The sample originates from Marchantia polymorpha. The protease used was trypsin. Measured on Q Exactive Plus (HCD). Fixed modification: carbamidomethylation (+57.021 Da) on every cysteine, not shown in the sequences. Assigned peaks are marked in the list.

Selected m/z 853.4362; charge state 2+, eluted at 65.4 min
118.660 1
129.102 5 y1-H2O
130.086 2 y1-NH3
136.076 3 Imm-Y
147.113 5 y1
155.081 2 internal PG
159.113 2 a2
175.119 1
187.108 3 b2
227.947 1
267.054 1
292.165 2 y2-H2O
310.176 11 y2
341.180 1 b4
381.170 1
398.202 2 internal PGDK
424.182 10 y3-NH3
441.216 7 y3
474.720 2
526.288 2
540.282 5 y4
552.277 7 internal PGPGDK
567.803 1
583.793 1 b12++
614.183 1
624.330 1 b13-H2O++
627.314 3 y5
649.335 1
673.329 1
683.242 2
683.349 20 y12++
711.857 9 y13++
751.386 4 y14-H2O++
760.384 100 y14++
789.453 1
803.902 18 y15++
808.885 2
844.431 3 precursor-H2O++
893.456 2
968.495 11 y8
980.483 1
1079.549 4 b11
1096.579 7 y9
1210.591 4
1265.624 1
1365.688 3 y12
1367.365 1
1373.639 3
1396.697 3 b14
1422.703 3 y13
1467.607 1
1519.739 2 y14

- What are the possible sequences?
  1) VSPGPGDKPMISVMYK 99%

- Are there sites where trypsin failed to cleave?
  There are none.

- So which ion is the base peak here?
  The peak at m/z 760.384 is assigned to y14++, which represents the last 14 residues (PGPGDKPMISVMYK), charge 2+.